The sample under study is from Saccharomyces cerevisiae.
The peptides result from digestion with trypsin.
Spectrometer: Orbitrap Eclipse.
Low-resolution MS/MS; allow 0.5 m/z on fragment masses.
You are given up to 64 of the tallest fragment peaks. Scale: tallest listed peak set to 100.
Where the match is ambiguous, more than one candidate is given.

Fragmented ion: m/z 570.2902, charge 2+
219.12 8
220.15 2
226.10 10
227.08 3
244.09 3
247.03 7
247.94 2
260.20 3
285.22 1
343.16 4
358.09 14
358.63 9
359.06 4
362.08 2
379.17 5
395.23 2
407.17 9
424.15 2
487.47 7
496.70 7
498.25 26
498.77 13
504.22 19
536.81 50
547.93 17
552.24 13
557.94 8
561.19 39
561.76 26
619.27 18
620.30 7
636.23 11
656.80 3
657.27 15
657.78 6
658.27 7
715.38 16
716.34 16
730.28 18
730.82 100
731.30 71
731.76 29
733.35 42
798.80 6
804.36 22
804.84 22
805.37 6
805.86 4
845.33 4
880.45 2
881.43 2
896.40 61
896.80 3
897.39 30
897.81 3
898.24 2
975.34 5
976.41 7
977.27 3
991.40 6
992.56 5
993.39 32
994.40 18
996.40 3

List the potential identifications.
1. GSVYNDPFIK (0.99)

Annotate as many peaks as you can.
{"896.40": "y(7)", "733.35": "y(6)", "561.19": "precursor-H2O^2", "993.39": "b(9)", "498.25": "y(8)^2", "504.22": "y(4)", "994.40": "b(9) M+1", "619.27": "y(5)", "716.34": "y(6)-NH3 or b(7)-NH3", "715.38": "y(6)-H2O", "636.23": "b(6)", "226.10": "b(3)-H2O", "407.17": "b(4) or y(3)", "976.41": "b(9)-NH3", "620.30": "y(5) M+1", "379.17": "a(4)", "975.34": "b(9)-H2O", "260.20": "y(2)", "977.27": "b(9)-NH3 M+1", "244.09": "b(3)", "880.45": "b(8)", "881.43": "b(8) M+1"}

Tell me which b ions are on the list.
b3, b6, b8 and b9.

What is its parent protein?
RNA polymerase II transcription factor B subunit 3 (TFB3, Q03290), residues 274 to 283.

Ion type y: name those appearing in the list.
y2, y4, y5, y6, y7 and y8.

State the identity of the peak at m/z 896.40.
You are looking at y(7) at m/z 896.40, which corresponds to the last 7 residues (YNDPFIK), charge 1+.